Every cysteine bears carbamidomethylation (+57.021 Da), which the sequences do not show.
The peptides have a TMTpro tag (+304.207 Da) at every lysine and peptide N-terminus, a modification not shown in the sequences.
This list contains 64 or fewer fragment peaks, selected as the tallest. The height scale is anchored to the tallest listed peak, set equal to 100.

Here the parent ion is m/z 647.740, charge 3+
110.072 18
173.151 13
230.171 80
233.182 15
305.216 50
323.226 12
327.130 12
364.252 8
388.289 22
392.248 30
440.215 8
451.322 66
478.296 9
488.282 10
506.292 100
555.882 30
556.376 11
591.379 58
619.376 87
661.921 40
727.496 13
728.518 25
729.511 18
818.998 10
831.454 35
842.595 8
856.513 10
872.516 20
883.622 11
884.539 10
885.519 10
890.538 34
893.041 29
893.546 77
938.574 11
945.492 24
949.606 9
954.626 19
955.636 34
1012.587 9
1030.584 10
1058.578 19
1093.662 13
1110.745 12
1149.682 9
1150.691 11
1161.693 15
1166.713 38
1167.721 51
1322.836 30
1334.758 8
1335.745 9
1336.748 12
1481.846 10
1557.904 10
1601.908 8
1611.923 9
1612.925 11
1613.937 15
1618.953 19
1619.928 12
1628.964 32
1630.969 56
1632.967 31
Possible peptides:
1) SNLPDNLKK (0.99)
PTMs: only the fixed ones
Elemental formula: C68[13C]21H152N16[15N]6O24
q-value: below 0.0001
Taxon: Mus musculus
Neutral mass: 1940.198 Da
Residues the ladder does not order: P4-D5
Interpreted peaks: {"y1": 451.322, "y2": 883.622, "y4": 1110.745, "y4++": 555.882, "y6": 1322.836, "y6++": 661.921, "b1": 392.248, "b2": 506.292, "b3": 619.376, "b5": 831.454, "b6": 945.492, "b7": 1058.578, "b2-H2O": 488.282, "a1": 364.252, "a2": 478.296, "a3": 591.379, "a7": 1030.584, "internal PDN": 327.130, "internal NLPD": 440.215, "internal PDNLK": 872.516, "tag ion": 305.216}

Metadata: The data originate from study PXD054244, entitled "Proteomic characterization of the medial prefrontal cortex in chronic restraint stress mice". The biological material was derived from Mus musculus. Conditions of this sample: material: medial prefrontal cortex. Digestion: trypsin. Spectra were acquired on Orbitrap Fusion Lumos.